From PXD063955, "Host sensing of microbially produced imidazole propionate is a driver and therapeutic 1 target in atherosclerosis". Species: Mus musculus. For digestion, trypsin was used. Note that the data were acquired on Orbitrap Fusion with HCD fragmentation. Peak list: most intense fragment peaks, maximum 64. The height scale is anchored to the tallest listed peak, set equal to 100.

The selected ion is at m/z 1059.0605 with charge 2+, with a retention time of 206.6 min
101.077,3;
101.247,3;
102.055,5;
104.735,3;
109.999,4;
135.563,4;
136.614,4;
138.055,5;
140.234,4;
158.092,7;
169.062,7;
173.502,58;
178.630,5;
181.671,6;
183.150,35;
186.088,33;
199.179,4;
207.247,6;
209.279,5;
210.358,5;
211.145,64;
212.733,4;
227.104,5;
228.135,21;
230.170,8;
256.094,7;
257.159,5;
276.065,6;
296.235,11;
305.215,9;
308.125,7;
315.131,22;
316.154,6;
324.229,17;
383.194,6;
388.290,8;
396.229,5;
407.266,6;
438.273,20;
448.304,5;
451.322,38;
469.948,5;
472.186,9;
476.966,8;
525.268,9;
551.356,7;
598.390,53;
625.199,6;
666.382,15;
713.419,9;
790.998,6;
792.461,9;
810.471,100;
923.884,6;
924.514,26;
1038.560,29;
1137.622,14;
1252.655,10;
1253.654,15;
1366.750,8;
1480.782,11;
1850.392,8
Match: NAEPLINLDVNNPDFK[+304.2071] 99%
Elemental formula: C88[13C]7H150N22[15N]2O30
Monoisotopic mass: 2116.1125 Da
Precursor mass error: -2.9 ppm
Intensity explained: 68%
From protein: RNA transcription, translation and transport factor protein (RTRAF, Q9CQE8)
Neutral mass: 2116.106 Da
Order not shown by the fragments: N1-A2, P4-L5, I6-L8
Labelled peaks:
  810.471 y4
  211.145 int(PL)
  598.390 y2
  451.322 y1
  183.150 int(PL-CO)
  186.088 b2
  1038.560 y6
  924.514 y5
  315.131 b3
  228.135 int(IN)
  438.273 int(PLIN)
  324.229 int(PLI)
  666.382 int(PLINLD)
  1253.654 y8 iso1
  1137.622 y7
  1252.655 y8
  713.419 y3
  305.215 cleaved tag
  792.461 y4-H2O
  525.268 b5
  169.062 b2-NH3
  551.356 int(PLINL)
  158.092 a2
  102.055 imm(E)
  227.104 int(EP)